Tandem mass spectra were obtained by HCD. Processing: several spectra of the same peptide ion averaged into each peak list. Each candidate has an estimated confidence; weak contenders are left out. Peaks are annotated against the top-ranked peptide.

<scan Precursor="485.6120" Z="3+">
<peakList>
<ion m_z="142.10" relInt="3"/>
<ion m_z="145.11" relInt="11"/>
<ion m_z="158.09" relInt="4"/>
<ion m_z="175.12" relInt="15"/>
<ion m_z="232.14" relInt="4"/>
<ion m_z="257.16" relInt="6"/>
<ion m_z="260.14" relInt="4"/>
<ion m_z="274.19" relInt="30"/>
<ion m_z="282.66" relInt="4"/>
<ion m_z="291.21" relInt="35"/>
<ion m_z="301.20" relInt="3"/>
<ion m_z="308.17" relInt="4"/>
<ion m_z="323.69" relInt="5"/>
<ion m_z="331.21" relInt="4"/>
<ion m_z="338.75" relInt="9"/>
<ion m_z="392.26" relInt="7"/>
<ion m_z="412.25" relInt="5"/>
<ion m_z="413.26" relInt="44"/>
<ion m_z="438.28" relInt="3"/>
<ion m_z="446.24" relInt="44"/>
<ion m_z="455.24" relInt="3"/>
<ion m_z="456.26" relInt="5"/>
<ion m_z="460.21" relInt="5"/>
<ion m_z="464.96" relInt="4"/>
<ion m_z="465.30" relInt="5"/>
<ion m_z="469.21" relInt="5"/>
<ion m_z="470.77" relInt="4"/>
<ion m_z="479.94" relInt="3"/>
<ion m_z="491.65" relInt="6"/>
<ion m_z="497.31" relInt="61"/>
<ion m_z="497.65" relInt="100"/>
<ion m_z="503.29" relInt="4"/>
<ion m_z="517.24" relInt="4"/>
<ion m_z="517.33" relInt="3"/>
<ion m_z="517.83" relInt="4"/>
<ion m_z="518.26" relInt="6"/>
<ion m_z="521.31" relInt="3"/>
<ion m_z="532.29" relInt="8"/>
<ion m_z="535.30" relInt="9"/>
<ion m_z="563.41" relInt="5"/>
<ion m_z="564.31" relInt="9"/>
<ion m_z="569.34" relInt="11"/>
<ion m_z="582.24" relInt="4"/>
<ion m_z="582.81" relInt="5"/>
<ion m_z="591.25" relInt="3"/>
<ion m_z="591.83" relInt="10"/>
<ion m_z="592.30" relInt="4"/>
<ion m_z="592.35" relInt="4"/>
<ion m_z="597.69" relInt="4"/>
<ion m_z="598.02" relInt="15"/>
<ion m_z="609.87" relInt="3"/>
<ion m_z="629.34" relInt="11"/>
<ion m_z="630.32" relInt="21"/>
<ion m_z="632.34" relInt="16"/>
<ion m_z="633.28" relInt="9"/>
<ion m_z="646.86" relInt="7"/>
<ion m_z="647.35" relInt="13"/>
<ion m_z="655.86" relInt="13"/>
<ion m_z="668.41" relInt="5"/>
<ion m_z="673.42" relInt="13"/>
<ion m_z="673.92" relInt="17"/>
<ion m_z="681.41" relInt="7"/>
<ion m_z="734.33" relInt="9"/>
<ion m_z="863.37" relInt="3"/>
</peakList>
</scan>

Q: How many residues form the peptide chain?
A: Number of residues: 8.

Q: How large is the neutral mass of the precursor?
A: 1453.814 Da, the result of (m/z minus 1.00728) times 3.

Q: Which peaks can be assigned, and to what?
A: 291.21 [y1]; 413.26 [y4^2+]; 470.77 [y5^2+]; 591.83 [y7^2+]; 630.32 [b4]; 582.81 [b7^2+]; 274.19 [y1-NH3]; 331.21 [y3-NH3^2+]; 479.94 [prec-NH3^3+]; 535.30 [int. DFK[iTRAQ4plex]]; 145.11 [intact tag]

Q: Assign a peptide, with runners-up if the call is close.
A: [iTRAQ4plex]-QLEDFK[iTRAQ4plex]DK[iTRAQ4plex] - 99%

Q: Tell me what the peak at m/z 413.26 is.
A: The annotation at m/z 413.26 is y4^2+, which stands for the last 4 residues (FKDK), charge 2+.